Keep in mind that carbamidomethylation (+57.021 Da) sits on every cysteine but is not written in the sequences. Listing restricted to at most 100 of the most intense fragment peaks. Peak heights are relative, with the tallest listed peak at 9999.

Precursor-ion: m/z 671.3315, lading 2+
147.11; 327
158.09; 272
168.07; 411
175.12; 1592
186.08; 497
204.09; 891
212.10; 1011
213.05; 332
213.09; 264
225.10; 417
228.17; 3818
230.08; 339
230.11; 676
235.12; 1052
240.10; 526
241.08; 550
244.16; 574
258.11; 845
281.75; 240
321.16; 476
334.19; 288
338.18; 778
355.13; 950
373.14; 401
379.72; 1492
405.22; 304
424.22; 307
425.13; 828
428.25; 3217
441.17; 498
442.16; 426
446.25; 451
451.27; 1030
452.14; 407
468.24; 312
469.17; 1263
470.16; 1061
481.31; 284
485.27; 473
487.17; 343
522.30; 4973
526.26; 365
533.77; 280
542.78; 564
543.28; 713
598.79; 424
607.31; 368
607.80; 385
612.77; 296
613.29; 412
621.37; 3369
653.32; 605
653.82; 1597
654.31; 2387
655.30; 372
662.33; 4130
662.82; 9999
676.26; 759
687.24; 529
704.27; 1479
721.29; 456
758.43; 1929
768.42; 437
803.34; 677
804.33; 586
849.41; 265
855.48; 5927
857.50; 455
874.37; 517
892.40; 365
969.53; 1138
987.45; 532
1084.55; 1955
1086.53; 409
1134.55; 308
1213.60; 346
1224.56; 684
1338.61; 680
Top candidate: QEDNPHVALYR (confident, 99%)
Mods: none | Monoisotopic mass: 1340.6473 Da | Error: +0.8 ppm | Protein's organism: Equus caballus
Marked peaks: {"y1-17": 158.09, "y1": 175.12, "int(NP)": 212.10, "int(DN)": 230.08, "a2": 230.11, "int(PH)": 235.12, "b2-18": 240.10, "b2-17": 241.08, "b2": 258.11, "y2-17": 321.16, "int(PHV)": 334.19, "y2": 338.18, "b3-18": 355.13, "b3": 373.14, "y6^2": 379.72, "y7^2": 428.25, "y3": 451.27, "b4-18": 469.17, "b4-17": 470.16, "y8^2": 485.27, "b4": 487.17, "y4": 522.30, "y9-18^2": 533.77, "y9^2": 542.78, "y9^2 M+1": 543.28, "y10-17^2": 598.79, "y10^2": 607.31, "y10^2 M+1": 607.80, "y5": 621.37, "parent-18^2": 662.33, "parent-17^2": 662.82, "b6-17": 704.27, "b6": 721.29, "y6": 758.43, "b7-17": 803.34, "y7": 855.48, "b8-17": 874.37, "y8": 969.53, "b9-17": 987.45, "y9": 1084.55, "y10": 1213.60}

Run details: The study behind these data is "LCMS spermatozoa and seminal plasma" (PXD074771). The origin of the sample is Equus caballus. The peptides come from proteins digested with trypsin. Spectra were acquired by HCD fragmentation; the instrument was Q Exactive HF.